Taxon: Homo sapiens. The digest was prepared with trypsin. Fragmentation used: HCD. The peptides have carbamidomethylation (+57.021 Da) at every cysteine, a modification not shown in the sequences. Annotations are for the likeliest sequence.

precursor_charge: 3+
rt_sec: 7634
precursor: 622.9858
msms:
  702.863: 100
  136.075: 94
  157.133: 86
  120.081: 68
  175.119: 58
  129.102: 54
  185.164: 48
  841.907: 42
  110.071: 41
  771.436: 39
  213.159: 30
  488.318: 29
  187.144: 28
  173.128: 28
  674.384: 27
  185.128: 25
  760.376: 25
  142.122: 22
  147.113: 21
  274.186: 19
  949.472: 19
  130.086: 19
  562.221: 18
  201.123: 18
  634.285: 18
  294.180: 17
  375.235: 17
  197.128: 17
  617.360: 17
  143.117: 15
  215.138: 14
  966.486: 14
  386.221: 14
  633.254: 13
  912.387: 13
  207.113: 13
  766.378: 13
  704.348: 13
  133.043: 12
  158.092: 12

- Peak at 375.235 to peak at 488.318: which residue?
  The gap equals 113.083 and corresponds to leucine or isoleucine (L/I), which has a residue mass of 113.084.

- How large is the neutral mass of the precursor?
  1865.936 Da. Working: subtract the proton mass 1.00728 from the m/z, then multiply by 3.

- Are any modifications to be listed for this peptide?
  No, there is none to report.

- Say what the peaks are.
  {"y1+ +R": 175.119, "y3+ +SL": 375.235, "y4+ +I": 488.318, "y5+ +E": 617.360, "y6+ +G": 674.384, "y7+ +P": 771.436, "y7++": 386.221, "y12++": 702.863, "y13++ +D": 760.376, "y14++ +Y": 841.907, "b2+ +AL": 185.128, "y1-NH3+": 158.092, "a2+": 157.133, "int. IS-CO": 173.128, "int. IS": 201.123, "immonium F": 120.081, "immonium Y": 136.075}

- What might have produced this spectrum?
  ALYDFRSENPGEISLR
Estimated probability: 0.99

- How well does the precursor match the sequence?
  Computed m/z 622.9830, giving +4.5 ppm error.

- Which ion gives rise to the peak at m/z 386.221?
  For m/z 386.221, the assignment is y7++: the last 7 residues (PGEISLR), charge 2+.